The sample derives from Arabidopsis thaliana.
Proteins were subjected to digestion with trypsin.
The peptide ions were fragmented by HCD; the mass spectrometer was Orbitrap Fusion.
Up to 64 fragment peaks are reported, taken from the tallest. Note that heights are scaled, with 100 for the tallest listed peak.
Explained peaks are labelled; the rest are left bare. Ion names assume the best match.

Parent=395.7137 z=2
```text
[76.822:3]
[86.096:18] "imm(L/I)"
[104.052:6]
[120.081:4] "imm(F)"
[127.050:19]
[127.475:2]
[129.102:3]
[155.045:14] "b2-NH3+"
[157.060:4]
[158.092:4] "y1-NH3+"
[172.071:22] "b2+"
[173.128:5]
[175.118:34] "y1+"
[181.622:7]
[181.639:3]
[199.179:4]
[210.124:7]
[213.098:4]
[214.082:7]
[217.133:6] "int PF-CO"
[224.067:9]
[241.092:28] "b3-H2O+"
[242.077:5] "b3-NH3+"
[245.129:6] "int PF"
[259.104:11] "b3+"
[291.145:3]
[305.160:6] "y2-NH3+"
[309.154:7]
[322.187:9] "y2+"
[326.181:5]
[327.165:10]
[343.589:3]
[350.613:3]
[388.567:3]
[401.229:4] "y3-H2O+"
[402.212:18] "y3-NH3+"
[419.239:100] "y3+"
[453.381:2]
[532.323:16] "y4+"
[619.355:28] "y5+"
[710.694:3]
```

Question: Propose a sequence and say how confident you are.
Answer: GNSLPFR (confidence 99%)

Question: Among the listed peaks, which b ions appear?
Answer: b2 and b3.

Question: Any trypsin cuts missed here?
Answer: Count: 0.

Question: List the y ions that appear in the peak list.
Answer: y1, y2, y3, y4 and y5.

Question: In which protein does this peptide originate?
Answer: Auxin transport protein BIG (BIG, Q9SRU2), residues 1375 to 1381; the same sequence is also encoded elsewhere (other genes: 4).